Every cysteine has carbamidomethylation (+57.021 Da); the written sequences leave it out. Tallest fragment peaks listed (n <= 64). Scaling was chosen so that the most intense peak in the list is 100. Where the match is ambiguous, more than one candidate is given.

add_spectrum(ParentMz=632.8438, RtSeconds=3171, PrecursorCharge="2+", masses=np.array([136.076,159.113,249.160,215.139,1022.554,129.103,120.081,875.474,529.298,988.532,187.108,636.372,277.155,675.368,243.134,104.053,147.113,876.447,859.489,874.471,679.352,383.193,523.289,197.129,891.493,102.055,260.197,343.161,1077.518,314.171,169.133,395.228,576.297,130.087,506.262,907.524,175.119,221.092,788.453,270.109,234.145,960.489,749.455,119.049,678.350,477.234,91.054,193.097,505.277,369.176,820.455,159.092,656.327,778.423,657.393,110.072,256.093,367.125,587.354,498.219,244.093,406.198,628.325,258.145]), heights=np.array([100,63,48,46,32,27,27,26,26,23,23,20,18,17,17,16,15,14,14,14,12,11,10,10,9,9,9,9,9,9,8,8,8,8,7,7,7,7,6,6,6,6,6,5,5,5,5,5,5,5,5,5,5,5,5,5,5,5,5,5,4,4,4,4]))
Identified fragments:
y1 +K	147.11
y2 +S	234.15
y5 +NEV	576.30
y6 +V	675.37
y7 +I	788.45
y8 +A	859.49
y9 +E	988.53
b2 +YL	277.16
b3 +E	406.20
b4 +A	477.23
y1-H2O	129.10
y1-NH3	130.09
a2	249.16
internal-LEA	314.17
internal-VNE	343.16
imm E	102.06
imm Y	136.08
Ranking:
1. YLEAIVNEVSK (prob. 0.99)
Mods: none; Error: +1.6 ppm; Matched intensity: 37%; Protein: NYN domain-containing protein (FUT82_03675, A0A0B7GZI4); Observed mass: 1263.673 Da; Order taken from the database: Y1-L2, N7-V9
Probably mixed in: YGMGFYTSVAYKPGDLK, charge 3, m/z 632.98; its peaks: b2 221.09, y2 260.20, y5 529.30, y6 657.39, y7 820.46, y8 891.49

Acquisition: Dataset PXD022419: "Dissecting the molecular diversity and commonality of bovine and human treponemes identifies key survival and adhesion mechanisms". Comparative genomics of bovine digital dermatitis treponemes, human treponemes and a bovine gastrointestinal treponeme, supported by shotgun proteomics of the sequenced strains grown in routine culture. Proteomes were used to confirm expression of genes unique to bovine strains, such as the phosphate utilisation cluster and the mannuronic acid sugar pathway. The sample: organism: Treponema phagedenis; material: cell pellet. Proteins were digested with trypsin. Instrument = Q Exactive.